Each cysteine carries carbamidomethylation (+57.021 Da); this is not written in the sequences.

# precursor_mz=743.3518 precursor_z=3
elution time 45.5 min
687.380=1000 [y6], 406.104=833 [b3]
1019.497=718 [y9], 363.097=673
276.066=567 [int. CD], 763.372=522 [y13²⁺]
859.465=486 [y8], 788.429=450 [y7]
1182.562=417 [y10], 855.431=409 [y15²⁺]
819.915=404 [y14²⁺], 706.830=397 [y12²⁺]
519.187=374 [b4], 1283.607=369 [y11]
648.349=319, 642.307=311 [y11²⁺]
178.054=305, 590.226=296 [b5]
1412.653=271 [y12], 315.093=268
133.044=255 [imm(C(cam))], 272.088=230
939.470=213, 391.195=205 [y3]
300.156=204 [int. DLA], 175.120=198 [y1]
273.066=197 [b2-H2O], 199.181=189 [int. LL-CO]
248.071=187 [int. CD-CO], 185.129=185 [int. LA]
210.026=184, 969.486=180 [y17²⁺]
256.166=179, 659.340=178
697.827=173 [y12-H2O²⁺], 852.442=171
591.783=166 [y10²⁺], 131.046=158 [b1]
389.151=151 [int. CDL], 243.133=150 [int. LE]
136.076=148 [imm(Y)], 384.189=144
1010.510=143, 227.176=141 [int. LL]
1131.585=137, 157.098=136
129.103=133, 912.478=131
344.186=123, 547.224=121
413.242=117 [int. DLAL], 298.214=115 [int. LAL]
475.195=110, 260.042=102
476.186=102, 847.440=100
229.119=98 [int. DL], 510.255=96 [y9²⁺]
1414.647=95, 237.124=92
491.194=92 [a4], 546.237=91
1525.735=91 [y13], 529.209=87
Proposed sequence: (+43.01)-SCDLALLETYCATPAKSER
P(correct): 0.90
Chemical formula: C92H150N26O34S2
Intensity explained: 71%
Bonds covered: 15 of 18
From protein: Insulin-like growth factor 2 (IGF2, P01344)
Location: 74-92
Precursor neutral mass: 2227.034 Da
Order taken from the database: P14-K16, S17-E18

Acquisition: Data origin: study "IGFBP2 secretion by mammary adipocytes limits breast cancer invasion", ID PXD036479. Sample origin: Homo sapiens. Experimental condition: material: conditioned medium; extract: GFP-trap immunoprecipitation after DTBP cross-linking. The enzyme used for digestion was trypsin. Which instrument and fragmentation? Q Exactive HF and HCD.